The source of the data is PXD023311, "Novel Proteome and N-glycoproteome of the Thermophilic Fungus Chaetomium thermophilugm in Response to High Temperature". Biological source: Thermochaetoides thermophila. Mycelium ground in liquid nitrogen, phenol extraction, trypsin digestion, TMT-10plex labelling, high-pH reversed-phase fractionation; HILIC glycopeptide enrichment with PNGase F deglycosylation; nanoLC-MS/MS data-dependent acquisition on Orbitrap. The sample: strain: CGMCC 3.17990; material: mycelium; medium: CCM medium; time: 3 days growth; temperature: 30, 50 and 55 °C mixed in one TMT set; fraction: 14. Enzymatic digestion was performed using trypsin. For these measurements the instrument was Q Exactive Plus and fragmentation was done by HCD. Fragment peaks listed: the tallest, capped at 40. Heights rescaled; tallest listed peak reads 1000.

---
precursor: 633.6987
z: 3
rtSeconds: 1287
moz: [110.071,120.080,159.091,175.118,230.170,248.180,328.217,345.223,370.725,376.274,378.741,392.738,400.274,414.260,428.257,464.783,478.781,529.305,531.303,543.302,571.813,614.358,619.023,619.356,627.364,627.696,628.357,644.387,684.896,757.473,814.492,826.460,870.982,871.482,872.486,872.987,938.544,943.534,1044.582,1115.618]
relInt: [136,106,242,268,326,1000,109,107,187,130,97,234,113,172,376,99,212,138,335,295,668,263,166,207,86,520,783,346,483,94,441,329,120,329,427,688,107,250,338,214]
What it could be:
1. TK(+229.16)SHTATEGLLWLGR	90%
Modifications: a TMT 6/10/11-plex tag on K2
Formula: C82[13C]4H140N23[15N]O24
Calculated mass: 1898.0577 Da
Mass error: +8.7 ppm
Intensity explained: 38%
Measured neutral mass: 1898.074 Da
Annotated peaks: Imm-H = 110.071; Imm-W = 159.091; y1 = 175.118; cleaved tag = 230.170; y3 = 345.223; y6-NH3++ = 370.725; y4 = 531.303; y5-NH3 = 627.364; precursor-H2O+++ = 627.696; y5 = 644.387; b11++ = 684.896; y6 = 757.473; y7 = 814.492; y8 = 943.534; y9 = 1044.582; y10 = 1115.618